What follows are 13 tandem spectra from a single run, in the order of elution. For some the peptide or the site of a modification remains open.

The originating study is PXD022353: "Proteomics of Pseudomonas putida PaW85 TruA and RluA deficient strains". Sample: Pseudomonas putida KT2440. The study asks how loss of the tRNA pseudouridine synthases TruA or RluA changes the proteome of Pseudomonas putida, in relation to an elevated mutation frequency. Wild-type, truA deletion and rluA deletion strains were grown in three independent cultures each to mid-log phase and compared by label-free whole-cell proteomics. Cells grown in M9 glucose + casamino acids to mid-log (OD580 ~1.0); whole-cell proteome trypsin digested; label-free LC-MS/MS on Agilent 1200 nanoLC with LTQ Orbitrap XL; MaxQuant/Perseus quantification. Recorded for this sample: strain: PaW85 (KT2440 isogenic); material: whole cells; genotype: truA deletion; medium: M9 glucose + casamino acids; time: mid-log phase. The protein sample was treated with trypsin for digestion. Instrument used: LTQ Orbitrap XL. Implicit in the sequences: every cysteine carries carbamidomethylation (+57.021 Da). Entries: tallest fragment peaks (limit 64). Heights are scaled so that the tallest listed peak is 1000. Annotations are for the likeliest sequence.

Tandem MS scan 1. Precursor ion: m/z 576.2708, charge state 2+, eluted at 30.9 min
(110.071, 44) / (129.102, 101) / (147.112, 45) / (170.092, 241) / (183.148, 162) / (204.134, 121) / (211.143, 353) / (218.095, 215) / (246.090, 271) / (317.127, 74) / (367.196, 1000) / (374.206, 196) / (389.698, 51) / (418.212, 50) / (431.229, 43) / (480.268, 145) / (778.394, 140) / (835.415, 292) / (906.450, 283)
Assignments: 480.268 = y4 | 778.394 = y7 | 389.698 = y7++ | 835.415 = y8 | 418.212 = y8++ | 906.450 = y9 | 246.090 = b2 | 317.127 = b3 | 218.095 = a2 | 110.071 = immonium H
Call: NMAGPSNPHAR (90%)
Share of listed intensity explained: 41%

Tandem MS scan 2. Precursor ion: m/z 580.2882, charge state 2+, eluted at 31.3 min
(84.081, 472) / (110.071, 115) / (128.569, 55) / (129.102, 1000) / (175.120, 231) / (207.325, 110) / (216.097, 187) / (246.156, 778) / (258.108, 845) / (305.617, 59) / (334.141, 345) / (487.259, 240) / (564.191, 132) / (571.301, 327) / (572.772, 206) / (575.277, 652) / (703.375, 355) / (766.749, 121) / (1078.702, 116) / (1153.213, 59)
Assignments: 175.120 = y1 | 246.156 = y2 | 575.277 = y5 | 703.375 = y6 | 487.259 = y9++ | 258.108 = b3 | 84.081 = immonium K-NH3
Call: ADAAQKAEEAR (99%)
Share of listed intensity explained: 56%

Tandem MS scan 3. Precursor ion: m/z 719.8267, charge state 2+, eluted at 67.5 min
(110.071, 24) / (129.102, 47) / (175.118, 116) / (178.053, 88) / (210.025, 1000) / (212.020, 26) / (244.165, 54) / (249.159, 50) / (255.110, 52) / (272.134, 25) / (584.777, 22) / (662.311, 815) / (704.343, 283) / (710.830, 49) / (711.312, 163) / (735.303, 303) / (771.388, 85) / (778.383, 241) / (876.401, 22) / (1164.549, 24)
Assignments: 175.118 = y1 | 704.343 = y6 | 876.401 = y8 | 662.311 = y11++ | 272.134 = b2 | 735.303 = b6 | 255.110 = b2-NH3 | 711.312 = precursor-NH3++
Call: DRQYGDASWQGR (90%)
Share of listed intensity explained: 51%

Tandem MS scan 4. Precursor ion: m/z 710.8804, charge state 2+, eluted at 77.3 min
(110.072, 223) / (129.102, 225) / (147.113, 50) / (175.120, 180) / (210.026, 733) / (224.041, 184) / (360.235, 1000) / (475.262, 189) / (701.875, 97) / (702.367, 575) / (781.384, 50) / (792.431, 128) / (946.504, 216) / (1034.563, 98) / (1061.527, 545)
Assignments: 175.120 = y1 | 360.235 = y3 | 475.262 = y4 | 946.504 = b8 | 1061.527 = b9 | 701.875 = precursor-H2O++ | 702.367 = precursor-NH3++
Call: RVEIVFSDDKGR (90%)
Share of listed intensity explained: 62%

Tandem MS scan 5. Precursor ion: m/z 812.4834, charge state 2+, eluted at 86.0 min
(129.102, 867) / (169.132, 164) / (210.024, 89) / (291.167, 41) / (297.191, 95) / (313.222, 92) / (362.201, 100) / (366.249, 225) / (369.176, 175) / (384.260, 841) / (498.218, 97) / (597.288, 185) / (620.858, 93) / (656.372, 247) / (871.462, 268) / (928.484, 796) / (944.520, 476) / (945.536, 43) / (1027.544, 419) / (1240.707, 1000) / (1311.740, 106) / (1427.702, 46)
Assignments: 291.167 = y3 | 362.201 = y4 | 944.520 = y10 | 1240.707 = y13 | 620.858 = y13++ | 1311.740 = y14 | 656.372 = y14++ | 313.222 = b3 | 384.260 = b4 | 129.102 = y1-H2O | 366.249 = b4-H2O | 297.191 = internal KAP
Call: ALKAPAKPMAAIVAGSK (90%)
Share of listed intensity explained: 65%

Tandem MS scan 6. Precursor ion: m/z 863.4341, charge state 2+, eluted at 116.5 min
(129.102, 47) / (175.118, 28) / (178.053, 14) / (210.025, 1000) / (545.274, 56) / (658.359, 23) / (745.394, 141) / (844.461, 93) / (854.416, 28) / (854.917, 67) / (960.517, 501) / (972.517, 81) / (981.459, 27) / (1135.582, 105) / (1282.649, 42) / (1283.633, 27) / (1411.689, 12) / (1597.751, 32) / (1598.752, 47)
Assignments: 175.118 = y1 | 545.274 = y6 | 658.359 = y7 | 745.394 = y8 | 844.461 = y9 | 972.517 = y10 | 1135.582 = y11 | 1282.649 = y12 | 1411.689 = y13 | 1597.751 = y15 | 981.459 = b8 | 854.416 = precursor-H2O++ | 854.917 = precursor-NH3++ | 1598.752 = y15 isotope
Call: KGEEFYQVSLGGNAAR (99%)
Share of listed intensity explained: 33%

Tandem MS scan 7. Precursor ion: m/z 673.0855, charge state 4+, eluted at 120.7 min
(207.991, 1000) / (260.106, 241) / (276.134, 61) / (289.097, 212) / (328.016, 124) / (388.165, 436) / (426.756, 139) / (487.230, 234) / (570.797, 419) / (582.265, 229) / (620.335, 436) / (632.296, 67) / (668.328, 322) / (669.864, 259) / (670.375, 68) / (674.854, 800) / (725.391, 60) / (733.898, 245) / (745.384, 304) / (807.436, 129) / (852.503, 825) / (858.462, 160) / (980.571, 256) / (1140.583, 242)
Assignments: 852.503 = y8 | 426.756 = y8++ | 980.571 = y10 | 1140.583 = y11 | 570.797 = y11++ | 620.335 = y12++ | 669.864 = y13++ | 733.898 = y14++ | 807.436 = y15++ | 260.106 = b2 | 388.165 = b3 | 487.230 = b4 | 725.391 = y14-NH3++ | 276.134 = internal FQ | 289.097 = internal CQ
Call: VCQVSSGQETFQVVCGAPNARPGIK (90%)
Share of listed intensity explained: 58%

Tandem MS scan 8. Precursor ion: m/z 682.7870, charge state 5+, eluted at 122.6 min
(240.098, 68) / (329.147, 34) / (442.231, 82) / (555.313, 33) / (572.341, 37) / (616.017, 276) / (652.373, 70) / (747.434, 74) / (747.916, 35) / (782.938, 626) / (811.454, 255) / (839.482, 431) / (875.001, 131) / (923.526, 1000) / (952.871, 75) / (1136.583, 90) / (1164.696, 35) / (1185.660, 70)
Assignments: 572.341 = y5 | 839.482 = y16++ | 875.001 = y17++ | 616.017 = y18+++ | 442.231 = b4 | 555.313 = b5 | 782.938 = b15++ | 923.526 = b18++ | 329.147 = internal AEQ
Call: LAEQLSTAVKPLANQPAIAEEAPKKPAAPTQVK (90%)
Share of listed intensity explained: 77%

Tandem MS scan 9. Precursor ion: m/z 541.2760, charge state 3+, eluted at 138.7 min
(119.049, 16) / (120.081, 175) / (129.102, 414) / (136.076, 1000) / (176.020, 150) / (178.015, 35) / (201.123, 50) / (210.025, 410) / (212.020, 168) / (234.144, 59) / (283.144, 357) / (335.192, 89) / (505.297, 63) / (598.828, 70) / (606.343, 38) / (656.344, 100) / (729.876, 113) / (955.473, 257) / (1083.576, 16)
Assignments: 234.144 = y2 | 335.192 = y3 | 505.297 = y5 | 606.343 = y6 | 955.473 = y9 | 1083.576 = y10 | 598.828 = y11++ | 656.344 = y12++ | 729.876 = y13++ | 129.102 = y1-H2O | 283.144 = a2 | 120.081 = immonium F | 136.076 = immonium Y
Call: YFDIKGEYTGLTSK (99%)
Share of listed intensity explained: 77%

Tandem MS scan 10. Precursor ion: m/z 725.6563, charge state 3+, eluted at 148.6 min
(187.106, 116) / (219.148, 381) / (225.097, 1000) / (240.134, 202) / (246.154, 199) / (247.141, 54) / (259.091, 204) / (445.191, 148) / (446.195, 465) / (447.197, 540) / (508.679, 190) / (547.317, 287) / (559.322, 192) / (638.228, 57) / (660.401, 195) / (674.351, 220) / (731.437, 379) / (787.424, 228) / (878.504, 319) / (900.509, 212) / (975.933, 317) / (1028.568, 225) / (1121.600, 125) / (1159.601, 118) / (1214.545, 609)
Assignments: 246.154 = y2 | 559.322 = y5 | 674.351 = y6 | 787.424 = y7 | 900.509 = y8 | 1028.568 = y9 | 1159.601 = y10 | 975.933 = y16++ | 225.097 = b2 | 508.679 = b8++ | 638.228 = b10++
Call: SHCSYDEHMQLIDAIEAR (65%) or SHCSYDEHMQLIDALEAR (20%)
The sequence fits with Ile and with Leu.

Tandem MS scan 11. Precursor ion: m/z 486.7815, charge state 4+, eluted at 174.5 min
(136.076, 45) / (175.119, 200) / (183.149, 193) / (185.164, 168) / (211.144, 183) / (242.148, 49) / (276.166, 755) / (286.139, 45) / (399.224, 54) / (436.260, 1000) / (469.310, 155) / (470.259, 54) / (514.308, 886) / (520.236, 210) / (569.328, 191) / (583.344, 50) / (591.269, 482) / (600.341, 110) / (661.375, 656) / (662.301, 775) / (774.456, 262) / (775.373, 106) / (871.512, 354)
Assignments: 175.119 = y1 | 514.308 = y4 | 661.375 = y5 | 774.456 = y6 | 871.512 = y7 | 436.260 = y7++ | 600.341 = y10++ | 469.310 = b4 | 183.149 = internal PL-CO | 211.144 = internal PL
Call: NKILFENLTPLFPNKR (90%)
Share of listed intensity explained: 57%

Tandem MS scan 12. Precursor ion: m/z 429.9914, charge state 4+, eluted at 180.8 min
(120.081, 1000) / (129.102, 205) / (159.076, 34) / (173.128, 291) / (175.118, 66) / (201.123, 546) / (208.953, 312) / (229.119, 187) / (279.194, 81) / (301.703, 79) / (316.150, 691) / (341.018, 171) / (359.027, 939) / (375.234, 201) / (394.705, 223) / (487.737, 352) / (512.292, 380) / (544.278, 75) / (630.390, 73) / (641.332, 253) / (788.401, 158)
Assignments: 175.118 = y1 | 375.234 = y3 | 512.292 = y4 | 641.332 = y5 | 788.401 = y6 | 394.705 = y6++ | 487.737 = y8++ | 544.278 = y9++ | 630.390 = b5 | 173.128 = internal SL-CO | 201.123 = internal SL | 229.119 = internal LD | 120.081 = immonium F
Call: LKQLFLDAFEHSLR (99%)
Share of listed intensity explained: 60%

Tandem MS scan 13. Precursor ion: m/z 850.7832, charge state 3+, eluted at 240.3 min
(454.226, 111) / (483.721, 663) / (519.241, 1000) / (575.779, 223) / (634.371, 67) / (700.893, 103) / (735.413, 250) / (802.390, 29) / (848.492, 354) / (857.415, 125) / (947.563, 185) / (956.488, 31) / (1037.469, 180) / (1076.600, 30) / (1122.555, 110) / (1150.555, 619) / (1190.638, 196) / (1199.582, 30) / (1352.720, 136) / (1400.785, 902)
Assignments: 634.371 = y5 | 735.413 = y6 | 848.492 = y7 | 947.563 = y8 | 1076.600 = y9 | 1190.638 = y10 | 1400.785 = y12 | 700.893 = y12++ | 483.721 = b8++ | 1037.469 = b9 | 519.241 = b9++ | 1150.555 = b10 | 575.779 = b10++ | 802.390 = b14++ | 1122.555 = a10 | 454.226 = internal PLNE
Call: HRTEQDAQALPLNEVLTFLQAR (90%)
Share of listed intensity explained: 94%